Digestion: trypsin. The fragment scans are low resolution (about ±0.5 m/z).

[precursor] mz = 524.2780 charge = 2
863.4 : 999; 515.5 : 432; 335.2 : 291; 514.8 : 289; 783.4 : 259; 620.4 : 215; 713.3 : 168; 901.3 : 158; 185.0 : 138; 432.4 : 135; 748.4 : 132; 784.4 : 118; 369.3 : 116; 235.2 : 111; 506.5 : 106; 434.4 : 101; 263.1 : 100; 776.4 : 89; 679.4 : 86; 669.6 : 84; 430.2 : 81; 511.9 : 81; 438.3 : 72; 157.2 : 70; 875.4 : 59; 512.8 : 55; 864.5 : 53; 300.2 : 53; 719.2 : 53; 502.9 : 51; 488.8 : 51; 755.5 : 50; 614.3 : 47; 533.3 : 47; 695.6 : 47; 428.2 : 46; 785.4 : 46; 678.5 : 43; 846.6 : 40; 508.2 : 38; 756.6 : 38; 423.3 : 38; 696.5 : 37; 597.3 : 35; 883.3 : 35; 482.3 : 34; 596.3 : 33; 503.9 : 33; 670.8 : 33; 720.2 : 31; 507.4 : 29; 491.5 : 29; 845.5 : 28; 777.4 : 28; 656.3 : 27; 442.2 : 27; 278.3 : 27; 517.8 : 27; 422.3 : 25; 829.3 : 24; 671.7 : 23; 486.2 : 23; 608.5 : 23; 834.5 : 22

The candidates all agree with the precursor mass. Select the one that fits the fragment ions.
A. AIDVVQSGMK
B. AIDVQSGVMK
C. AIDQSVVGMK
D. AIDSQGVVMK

C (AIDQSVVGMK). Matches among the b and y ions: 11 for A, 11 for B, 16 for C and 11 for D.

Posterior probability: 99%
Peak identities: {"y8": 863.4, "precursor-H2O^2": 515.5, "y3": 335.2, "y6": 620.4, "b7": 713.3, "b9": 901.3, "b2": 185.0, "y8^2": 432.4, "y7": 748.4, "y4": 434.4, "a2": 157.2, "y8+i": 864.5, "b3": 300.2, "b6": 614.3, "y5": 533.3, "b4": 428.2, "b6-NH3": 597.3, "b6-H2O": 596.3, "y8-H2O": 845.5, "y2": 278.3}